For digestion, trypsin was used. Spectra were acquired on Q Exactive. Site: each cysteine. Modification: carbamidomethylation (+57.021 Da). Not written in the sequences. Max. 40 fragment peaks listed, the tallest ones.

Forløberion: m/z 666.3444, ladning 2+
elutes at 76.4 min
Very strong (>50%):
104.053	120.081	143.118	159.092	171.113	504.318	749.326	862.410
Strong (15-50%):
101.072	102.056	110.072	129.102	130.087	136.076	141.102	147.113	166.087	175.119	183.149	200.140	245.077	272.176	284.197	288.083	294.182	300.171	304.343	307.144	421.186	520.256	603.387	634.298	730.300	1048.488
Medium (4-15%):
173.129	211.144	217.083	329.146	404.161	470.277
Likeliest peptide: GIIWLDNVNCK - 99%
Elemental formula: C59H94N16O17S
Calculated mass: 1330.6704 Da
Precursor mass error: +2.9 ppm
Bonds covered: 9 of 10
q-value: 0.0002
Neutral mass: 1330.674 Da
Order not fixed by the main ion series: G1-I2
Peak identities: y1 +K = 147.113 | y2 +C = 307.144 | y3 +N = 421.186 | y4 +V = 520.256 | y5 +N = 634.298 | y6 +D = 749.326 | y7 +L = 862.410 | y8 +W = 1048.488 | b2 +GI = 171.113 | b3 +I = 284.197 | b4 +W = 470.277 | y1-H2O = 129.102 | y1-NH3 = 130.087 | y3-NH3 = 404.161 | a2 = 143.118 | IW-CO internal = 272.176 | IW internal = 300.171 | DNV internal = 329.146 | imm. W = 159.092